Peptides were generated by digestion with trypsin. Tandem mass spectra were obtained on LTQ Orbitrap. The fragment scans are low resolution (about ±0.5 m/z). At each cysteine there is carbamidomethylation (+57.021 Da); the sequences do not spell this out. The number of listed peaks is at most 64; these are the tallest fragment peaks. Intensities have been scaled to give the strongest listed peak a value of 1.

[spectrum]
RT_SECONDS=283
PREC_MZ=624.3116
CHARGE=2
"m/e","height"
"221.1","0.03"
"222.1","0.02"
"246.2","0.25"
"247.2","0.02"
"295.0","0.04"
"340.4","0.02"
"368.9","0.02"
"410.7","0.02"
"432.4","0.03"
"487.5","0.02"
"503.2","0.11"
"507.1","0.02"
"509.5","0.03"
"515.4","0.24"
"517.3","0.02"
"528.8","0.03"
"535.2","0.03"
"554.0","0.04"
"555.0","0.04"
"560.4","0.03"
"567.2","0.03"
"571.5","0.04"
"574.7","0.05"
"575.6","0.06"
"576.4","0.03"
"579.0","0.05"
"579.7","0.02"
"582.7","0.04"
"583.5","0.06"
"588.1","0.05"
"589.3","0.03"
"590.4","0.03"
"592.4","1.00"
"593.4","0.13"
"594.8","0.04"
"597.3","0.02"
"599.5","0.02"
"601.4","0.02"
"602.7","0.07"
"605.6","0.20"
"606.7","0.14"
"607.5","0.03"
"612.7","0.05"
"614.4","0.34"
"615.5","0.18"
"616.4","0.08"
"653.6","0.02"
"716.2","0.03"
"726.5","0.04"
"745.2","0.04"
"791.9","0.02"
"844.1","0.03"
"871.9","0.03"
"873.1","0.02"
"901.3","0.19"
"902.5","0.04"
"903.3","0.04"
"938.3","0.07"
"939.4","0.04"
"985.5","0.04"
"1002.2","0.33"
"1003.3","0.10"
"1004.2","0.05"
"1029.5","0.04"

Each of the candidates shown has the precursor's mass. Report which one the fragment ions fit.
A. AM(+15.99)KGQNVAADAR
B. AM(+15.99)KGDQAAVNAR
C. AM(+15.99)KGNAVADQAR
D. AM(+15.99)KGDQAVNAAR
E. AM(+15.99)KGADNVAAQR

Choice A (AM(+15.99)KGQNVAADAR).

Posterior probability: 99%
Assignments:
* 1002.2 = b10
* 246.2 = y2
* 515.4 = y10(2+) or b5-NH3
* 901.3 = y9
* 503.2 = y5
* 1003.3 = b10+i
* 985.5 = b10-NH3
* 902.5 = y9+i
* 1029.5 = y10
* 432.4 = y4
* 716.2 = y7